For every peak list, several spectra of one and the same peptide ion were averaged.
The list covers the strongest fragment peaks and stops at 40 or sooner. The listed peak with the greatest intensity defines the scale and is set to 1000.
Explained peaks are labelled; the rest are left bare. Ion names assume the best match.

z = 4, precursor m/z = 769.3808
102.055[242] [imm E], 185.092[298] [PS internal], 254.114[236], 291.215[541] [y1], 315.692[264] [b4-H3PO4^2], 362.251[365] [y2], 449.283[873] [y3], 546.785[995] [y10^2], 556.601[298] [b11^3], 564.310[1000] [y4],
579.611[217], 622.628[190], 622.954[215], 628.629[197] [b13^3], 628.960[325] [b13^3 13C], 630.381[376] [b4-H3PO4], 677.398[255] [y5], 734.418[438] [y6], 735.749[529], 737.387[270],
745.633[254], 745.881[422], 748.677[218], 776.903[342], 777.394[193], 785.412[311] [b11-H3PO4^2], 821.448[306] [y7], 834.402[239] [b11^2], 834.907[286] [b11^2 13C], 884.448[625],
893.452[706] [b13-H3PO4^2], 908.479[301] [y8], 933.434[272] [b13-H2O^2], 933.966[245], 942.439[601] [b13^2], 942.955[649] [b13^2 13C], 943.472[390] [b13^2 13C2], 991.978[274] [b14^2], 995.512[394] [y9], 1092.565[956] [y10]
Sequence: (itraq4)-GK(itraq4)SS(ph)PK(itraq4)ENPDDSEVPSSSGIDSAK(itraq4) [fair] / (itraq4)-GK(itraq4)S(ph)SPK(itraq4)ENPDDSEVPSSSGIDSAK(itraq4) [speculative]
The site of the modification is ambiguous.

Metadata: Sample from Mus musculus. Dissociation method: HCD.